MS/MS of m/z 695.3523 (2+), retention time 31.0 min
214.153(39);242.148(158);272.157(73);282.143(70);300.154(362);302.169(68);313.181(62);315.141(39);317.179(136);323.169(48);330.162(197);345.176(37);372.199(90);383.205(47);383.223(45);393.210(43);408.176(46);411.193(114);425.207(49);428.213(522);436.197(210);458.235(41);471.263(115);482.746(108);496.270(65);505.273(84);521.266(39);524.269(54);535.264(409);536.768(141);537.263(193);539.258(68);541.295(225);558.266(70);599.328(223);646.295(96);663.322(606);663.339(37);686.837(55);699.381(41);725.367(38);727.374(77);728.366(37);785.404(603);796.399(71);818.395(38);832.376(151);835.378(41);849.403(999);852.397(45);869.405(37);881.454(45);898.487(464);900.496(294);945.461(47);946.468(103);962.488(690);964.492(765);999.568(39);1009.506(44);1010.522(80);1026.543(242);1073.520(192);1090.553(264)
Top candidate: DALQLWQVM[+15.9949]NR [near certain, 99%]
Monoisotopic mass: 1388.6871 Da; Explained intensity: 71%
Annotation:
y6+: 849.40
y7+: 962.49
y5+: 663.32
y6-CH4SO+: 785.40
b4+: 428.21
y7-CH4SO+: 898.49
y4+: 535.26
b3+: 300.15
y8+: 1090.55
y8-CH4SO+: 1026.54
b5+: 541.30
y5-CH4SO+: 599.33
y3+: 436.20
y8-NH3++: 537.26
y8-NH3+: 1073.52
int LQ: 242.15
y6-NH3+: 832.38
y4-CH4SO+: 471.26
b4-NH3+: 411.19
y5-NH3+: 646.30
y3-CH4SO+: 372.20
b6+: 727.37
a3+: 272.16
b3-H2O+: 282.14
parent-NH3++: 686.84
b5-NH3+: 524.27
y6++: 425.21
y7-NH3+: 945.46
a6+: 699.38
int LQ-CO: 214.15

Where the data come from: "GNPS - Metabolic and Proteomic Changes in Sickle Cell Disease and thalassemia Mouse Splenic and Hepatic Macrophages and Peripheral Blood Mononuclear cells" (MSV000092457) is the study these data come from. Origin (species): Mus musculus. The study asks how macrophage metabolism and proteome are reprogrammed in two mouse models of beta-globin disorders: Berkeley sickle cell mice (Berk-ss) and beta-thalassemia mice (Hbbth3/+). Both are compared with background C57BL6/J mice. Spleen macrophages, liver macrophages and peripheral blood mononuclear cells were profiled by metabolomics and proteomics. The proteins had been digested by trypsin. Acquisition was done on timsTOF Pro 2.